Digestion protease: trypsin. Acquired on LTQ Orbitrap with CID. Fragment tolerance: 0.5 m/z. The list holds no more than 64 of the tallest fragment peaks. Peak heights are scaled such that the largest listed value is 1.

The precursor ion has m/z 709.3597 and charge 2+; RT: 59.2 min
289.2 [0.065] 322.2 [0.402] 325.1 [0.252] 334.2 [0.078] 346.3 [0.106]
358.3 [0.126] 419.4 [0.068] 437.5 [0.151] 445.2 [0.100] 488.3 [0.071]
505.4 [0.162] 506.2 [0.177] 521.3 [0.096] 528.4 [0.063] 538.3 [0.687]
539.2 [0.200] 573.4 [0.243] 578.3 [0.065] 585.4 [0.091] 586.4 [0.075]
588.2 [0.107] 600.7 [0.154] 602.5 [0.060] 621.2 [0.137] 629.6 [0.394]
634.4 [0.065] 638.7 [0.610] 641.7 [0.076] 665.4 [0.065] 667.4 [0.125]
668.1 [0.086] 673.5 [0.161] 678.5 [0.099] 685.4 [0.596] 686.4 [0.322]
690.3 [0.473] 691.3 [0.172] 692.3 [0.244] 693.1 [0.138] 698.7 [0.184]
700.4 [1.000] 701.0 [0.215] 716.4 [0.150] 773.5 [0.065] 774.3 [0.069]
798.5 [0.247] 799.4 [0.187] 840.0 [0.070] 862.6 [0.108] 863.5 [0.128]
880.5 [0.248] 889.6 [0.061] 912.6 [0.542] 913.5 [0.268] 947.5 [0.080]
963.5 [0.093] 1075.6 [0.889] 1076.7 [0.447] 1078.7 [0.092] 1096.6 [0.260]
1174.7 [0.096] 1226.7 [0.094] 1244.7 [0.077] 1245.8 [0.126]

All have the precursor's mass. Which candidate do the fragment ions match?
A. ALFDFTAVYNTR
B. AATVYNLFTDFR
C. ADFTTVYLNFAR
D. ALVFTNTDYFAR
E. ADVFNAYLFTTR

Best fit: B
b and y ions with a match: 1 for A, 14 for B, 3 for C, 2 for D and 1 for E.

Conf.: 99%
What each peak is:
322.2	y2
419.4	y3-H2O
488.3	b5-H2O
506.2	b5
521.3	y4-NH3
538.3	y4
539.2	y4+i
629.6	y10-H2O^2
638.7	y10^2
667.4	y5-H2O
685.4	y5
686.4	y5+i
700.4	prec-H2O^2
716.4	b7-NH3
798.5	y6
863.5	b8-NH3
880.5	b8
912.6	y7
913.5	y7+i
963.5	b9-H2O
1075.6	y8
1076.7	y8+i
1096.6	b10
1174.7	y9
1226.7	b11-NH3